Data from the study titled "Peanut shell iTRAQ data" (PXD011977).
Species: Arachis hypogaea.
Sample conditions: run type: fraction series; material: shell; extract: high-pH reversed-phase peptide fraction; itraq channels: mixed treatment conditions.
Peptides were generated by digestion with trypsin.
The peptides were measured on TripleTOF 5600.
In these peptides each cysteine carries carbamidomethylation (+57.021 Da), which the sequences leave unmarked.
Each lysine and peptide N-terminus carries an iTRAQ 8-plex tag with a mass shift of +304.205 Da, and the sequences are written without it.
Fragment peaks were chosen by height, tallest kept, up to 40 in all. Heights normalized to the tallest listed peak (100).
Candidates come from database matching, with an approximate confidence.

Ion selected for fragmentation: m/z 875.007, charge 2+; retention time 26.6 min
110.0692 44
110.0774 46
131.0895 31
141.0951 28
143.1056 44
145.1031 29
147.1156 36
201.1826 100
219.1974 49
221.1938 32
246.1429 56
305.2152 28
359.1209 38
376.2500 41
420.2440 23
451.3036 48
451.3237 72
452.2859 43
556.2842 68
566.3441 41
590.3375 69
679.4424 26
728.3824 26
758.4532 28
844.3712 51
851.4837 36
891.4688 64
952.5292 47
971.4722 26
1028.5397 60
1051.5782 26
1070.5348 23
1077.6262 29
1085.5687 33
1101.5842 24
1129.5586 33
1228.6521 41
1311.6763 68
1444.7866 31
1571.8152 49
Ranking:
  FFEQDVEVK	0.90
Mods: only the fixed ones | Calculated mass: 1747.9606 Da | Share of listed intensity explained: 14% | Bond coverage: 5 of 8 | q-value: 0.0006 | Measured neutral mass: 1747.999 Da
Explained peaks:
451.32	y1
452.29	b1
305.22	intact tag
971.47	b5
728.38	b3
679.44	y3
1070.53	b6